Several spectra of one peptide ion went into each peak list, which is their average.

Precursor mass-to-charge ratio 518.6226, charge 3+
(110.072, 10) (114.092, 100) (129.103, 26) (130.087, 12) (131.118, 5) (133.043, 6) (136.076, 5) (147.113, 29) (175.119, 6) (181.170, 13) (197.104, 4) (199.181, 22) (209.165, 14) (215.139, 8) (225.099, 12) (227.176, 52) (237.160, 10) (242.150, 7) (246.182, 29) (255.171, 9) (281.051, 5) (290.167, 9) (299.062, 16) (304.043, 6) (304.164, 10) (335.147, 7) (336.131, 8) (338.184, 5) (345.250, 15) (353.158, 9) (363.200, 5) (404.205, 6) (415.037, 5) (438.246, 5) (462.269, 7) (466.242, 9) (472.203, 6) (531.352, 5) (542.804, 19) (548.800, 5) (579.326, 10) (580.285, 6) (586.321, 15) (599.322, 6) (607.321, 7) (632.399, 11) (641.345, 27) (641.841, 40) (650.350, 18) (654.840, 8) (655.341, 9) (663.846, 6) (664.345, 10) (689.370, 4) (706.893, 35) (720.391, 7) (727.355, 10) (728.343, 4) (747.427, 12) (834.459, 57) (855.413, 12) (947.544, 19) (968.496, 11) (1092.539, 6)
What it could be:
* (ac)-VLQSHISDTSVVVK, probability 0.99
Mods: acetylation on the N-terminus; Calculated monoisotopic mass: 1552.8461 Da; Backbone bonds with an ion: 12 of 13
Marked peaks:
(110.072, 10)[H immonium] (114.092, 100)[a1] (129.103, 26)[y1-H2O] (130.087, 12)[y1-NH3] (131.118, 5)[unassigned] (133.043, 6)[unassigned] (136.076, 5)[unassigned] (147.113, 29)[y1] (175.119, 6)[unassigned] (181.170, 13)[unassigned] (197.104, 4)[internal SH-CO] (199.181, 22)[unassigned] (209.165, 14)[unassigned] (215.139, 8)[unassigned] (225.099, 12)[internal SH] (227.176, 52)[a2] (237.160, 10)[b2-H2O] (242.150, 7)[internal LQ] (246.182, 29)[y2] (255.171, 9)[b2] (281.051, 5)[unassigned] (290.167, 9)[unassigned] (299.062, 16)[unassigned] (304.043, 6)[unassigned] (304.164, 10)[b5 2+] (335.147, 7)[internal QSH-H2O] (336.131, 8)[unassigned] (338.184, 5)[internal SHI] (345.250, 15)[y3] (353.158, 9)[internal QSH] (363.200, 5)[unassigned] (404.205, 6)[unassigned] (415.037, 5)[unassigned] (438.246, 5)[unassigned] (462.269, 7)[unassigned] (466.242, 9)[internal LQSH] (472.203, 6)[unassigned] (531.352, 5)[y5] (542.804, 19)[y10 2+] (548.800, 5)[unassigned] (579.326, 10)[a5] (580.285, 6)[unassigned] (586.321, 15)[y11 2+] (599.322, 6)[unassigned] (607.321, 7)[b5] (632.399, 11)[y6] (641.345, 27)[y12-H2O 2+] (641.841, 40)[y12-NH3 2+] (650.350, 18)[y12 2+] (654.840, 8)[b12 2+] (655.341, 9)[b12 2+ 13C] (663.846, 6)[unassigned] (664.345, 10)[unassigned] (689.370, 4)[unassigned] (706.893, 35)[y13 2+] (720.391, 7)[unassigned] (727.355, 10)[unassigned] (728.343, 4)[unassigned] (747.427, 12)[y7] (834.459, 57)[y8] (855.413, 12)[unassigned] (947.544, 19)[y9] (968.496, 11)[unassigned] (1092.539, 6)[b10-H2O]

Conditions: Sample organism: Homo sapiens. Fragmentation type: HCD.